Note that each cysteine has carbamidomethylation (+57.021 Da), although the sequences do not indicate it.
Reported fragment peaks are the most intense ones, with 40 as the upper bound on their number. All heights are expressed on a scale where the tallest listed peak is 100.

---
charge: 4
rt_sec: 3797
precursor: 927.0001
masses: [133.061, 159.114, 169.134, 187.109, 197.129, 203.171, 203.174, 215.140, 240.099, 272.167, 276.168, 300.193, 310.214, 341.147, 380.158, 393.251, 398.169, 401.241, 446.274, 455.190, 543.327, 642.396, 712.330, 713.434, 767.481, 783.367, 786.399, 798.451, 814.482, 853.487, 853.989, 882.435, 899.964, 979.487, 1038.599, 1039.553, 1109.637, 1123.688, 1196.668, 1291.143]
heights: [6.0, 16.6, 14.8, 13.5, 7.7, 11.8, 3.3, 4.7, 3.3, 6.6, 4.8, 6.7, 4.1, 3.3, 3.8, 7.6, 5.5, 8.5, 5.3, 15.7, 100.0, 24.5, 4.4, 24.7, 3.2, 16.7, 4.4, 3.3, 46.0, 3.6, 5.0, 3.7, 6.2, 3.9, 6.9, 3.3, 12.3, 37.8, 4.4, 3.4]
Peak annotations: int. SV-CO = 159.114 | int. PV-CO = 169.134 | int. SV = 187.109 | int. PV = 197.129 | int. LT = 215.140 | y(5)(2+) = 272.167 | y(2) = 276.168 | int. SVL = 300.193 | int. PVL = 310.214 | int. SVLT = 401.241 | y(4) = 446.274 | y(5) = 543.327 | y(6) = 642.396 | y(7) = 713.434 | y(8) = 814.482 | y(11) = 1123.688
ID: [Acetyl]-REKSVLTPLRGDVASCNTQVAEKPVLTAVPGITR, tentative

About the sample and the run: Sample source (organism): Homo sapiens. Recorded for this sample: strain: U2OS; material: cells; method: Q Exactive HF; fraction: F3. Fragmentation was done with HCD.